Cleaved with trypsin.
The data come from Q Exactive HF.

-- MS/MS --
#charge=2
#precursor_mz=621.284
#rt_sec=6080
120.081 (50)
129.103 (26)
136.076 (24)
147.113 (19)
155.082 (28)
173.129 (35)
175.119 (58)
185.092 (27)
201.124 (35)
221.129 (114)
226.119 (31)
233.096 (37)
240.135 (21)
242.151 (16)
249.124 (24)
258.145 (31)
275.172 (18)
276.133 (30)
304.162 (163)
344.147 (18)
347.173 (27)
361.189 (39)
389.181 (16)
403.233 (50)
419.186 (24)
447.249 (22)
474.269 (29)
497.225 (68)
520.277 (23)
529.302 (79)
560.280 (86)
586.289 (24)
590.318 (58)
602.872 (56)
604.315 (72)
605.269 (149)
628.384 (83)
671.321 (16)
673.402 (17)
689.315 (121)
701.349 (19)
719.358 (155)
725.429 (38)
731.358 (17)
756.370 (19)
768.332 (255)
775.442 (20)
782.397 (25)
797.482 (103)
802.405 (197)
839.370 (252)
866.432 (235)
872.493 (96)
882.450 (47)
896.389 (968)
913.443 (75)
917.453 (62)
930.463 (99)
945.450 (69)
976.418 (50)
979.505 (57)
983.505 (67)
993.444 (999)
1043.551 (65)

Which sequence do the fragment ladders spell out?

The precursor is at m/z 621.284, its charge is 2+, and its neutral mass is 1240.553 Da.

In the y series, reading runs from the C-terminus and begins at water plus a proton (19.018):
y1 175.119: +156.101 = R
y2 304.162: +129.043 = E
y3 419.186: +115.024 = D
y4 605.269: +186.083 = W
y5 768.332: +163.063 = Y
y6 839.370: +71.038 = A
y7 896.389: +57.019 = G
y8 993.444: +97.055 = P
The last y ion falls 248.12 short of MH+, which corresponds to a gap (could be F + T, in either order)

From these steps alone: [gap 248.12]PGAYWDER.

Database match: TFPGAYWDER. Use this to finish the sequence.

248.12: TF, 248.116 by calculation
Its calculated mass is 1240.551 Da, and the precursor gives 1240.553.

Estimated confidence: almost certain
Peak labels: F immonium = 120.081, Y immonium = 136.076, internal PG = 155.082, y1 = 175.119, a2 = 221.129, internal PGA = 226.119, b2 = 249.124, y2 = 304.162, internal PGAY = 389.181, y3 = 419.186, y8^2 = 497.225, y4 = 605.269, y5 = 768.332, y6 = 839.370, y7 = 896.389, y8-17 = 976.418, y8 = 993.444